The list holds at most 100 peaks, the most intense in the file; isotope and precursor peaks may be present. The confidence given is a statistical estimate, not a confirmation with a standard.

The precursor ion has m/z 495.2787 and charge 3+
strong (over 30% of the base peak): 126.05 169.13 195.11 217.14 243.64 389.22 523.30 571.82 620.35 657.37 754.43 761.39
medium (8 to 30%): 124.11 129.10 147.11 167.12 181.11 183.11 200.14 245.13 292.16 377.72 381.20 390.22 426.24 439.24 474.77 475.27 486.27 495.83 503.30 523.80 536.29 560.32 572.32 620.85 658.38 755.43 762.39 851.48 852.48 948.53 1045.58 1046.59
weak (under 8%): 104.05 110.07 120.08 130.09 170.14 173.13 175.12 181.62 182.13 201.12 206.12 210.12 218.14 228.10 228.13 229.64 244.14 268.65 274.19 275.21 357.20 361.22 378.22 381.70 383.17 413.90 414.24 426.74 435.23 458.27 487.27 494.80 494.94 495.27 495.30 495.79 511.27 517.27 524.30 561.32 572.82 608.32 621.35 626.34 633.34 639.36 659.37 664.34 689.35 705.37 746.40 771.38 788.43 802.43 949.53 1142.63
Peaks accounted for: 104.05 immonium M, 129.10 y(1)-18, 130.09 y(1)-17, 147.11 y(1), 195.11 y(3)-17^2+, 217.14 a(2), 218.14 a(2) 13C, 243.64 y(4)-17^2+, 244.14 y(4)-17^2+ 13C, 245.13 b(2), 275.21 y(2), 292.16 int(PPP), 357.20 int(PMK), 377.72 y(7)^2+, 378.22 y(7)^2+ 13C, 383.17 int(PGPM), 389.22 y(3)-17, 390.22 y(3)-17 13C, 413.90 y(12)^3+, 414.24 y(12)^3+ 13C, 426.24 y(8)^2+, 426.74 y(8)^2+ 13C, 439.24 b(4), 474.77 y(9)^2+, 475.27 y(9)^2+ 13C, 486.27 y(4)-17, 487.27 y(4)-17 13C, 503.30 y(4), 511.27 int(PGPMK), 523.30 y(10)^2+, 523.80 y(10)^2+ 13C, 524.30 y(10)^2+ 13C2, 536.29 b(5), 560.32 y(5), 561.32 y(5) 13C, 571.82 y(11)^2+, 572.32 y(11)^2+ 13C, 572.82 y(11)^2+ 13C2, 608.32 int(PPGPMK), 620.35 y(12)^2+, 620.85 y(12)^2+ 13C, 621.35 y(12)^2+ 13C2, 633.34 b(6), 657.37 y(6), 658.38 y(6) 13C, 754.43 y(7), 755.43 y(7) 13C, 851.48 y(8), 852.48 y(8) 13C, 948.53 y(9), 949.53 y(9) 13C, 1045.58 y(10), 1046.59 y(10) 13C, 1142.63 y(11)
Candidate: LMPPPPPPPGPMKK
ID confidence: 99%
Mods: none
Chemical formula: C70H114N16O15S2
Mass error: +3.5 ppm
Share of listed intensity explained: 70%
Neutral mass: 1482.814 Da
Order taken from the database: L1-M2, P11-M12

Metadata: Sample: Homo sapiens. Sample conditions: strain: HEK293T; material: cells. Digestion of the proteins employed trypsin. Which fragmentation method? HCD.